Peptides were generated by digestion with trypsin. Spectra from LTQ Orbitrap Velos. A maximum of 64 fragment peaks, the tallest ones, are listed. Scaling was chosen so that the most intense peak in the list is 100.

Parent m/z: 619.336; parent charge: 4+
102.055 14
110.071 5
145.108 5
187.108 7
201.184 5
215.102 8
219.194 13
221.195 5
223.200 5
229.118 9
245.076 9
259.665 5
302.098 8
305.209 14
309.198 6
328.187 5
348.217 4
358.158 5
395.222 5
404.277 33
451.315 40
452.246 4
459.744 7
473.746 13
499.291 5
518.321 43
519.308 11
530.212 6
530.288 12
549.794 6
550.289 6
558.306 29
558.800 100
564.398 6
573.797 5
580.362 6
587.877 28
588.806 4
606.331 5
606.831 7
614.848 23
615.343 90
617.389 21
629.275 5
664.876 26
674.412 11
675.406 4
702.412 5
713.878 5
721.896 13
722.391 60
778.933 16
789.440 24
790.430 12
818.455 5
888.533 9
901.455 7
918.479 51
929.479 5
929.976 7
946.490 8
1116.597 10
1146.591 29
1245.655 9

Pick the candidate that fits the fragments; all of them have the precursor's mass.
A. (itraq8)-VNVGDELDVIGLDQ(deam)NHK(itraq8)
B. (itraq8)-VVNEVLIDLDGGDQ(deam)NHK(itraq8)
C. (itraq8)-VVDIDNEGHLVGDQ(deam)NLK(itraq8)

(itraq8)-VNVGDELDVIGLDQ(deam)NHK(itraq8) (A). Number of matched b and y ions: 20 for A, 7 for B and 5 for C.

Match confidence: probable
Identified fragments:
| m/z | ion |
|---|---|
| 102.055 | immonium E |
| 110.071 | immonium H |
| 187.108 | int DV-CO |
| 215.102 | int DV |
| 229.118 | int LD |
| 245.076 | int DE |
| 302.098 | int GDE |
| 305.209 | intact tag |
| 328.187 | int LDV |
| 358.158 | int DEL |
| 404.277 | b1 |
| 451.315 | y1 |
| 473.746 | y5++ |
| 518.321 | b2 |
| 530.288 | y6++ |
| 549.794 | y7-H2O++ |
| 550.289 | y7-NH3++ |
| 558.800 | y7++ |
| 606.331 | y8-H2O++ |
| 606.831 | y8-NH3++ |
| 615.343 | y8++ |
| 617.389 | b3 |
| 664.876 | y9++ |
| 674.412 | b4 |
| 702.412 | y3 |
| 713.878 | y10-NH3++ |
| 722.391 | y10++ |
| 778.933 | y11++ |
| 789.440 | b5 |
| 901.455 | b6-NH3 |
| 918.479 | b6 |
| 929.479 | y14++ |
| 929.976 | y14++ iso1 |
| 946.490 | y5 |
| 1116.597 | y7 |
| 1146.591 | b8 |
| 1245.655 | b9 |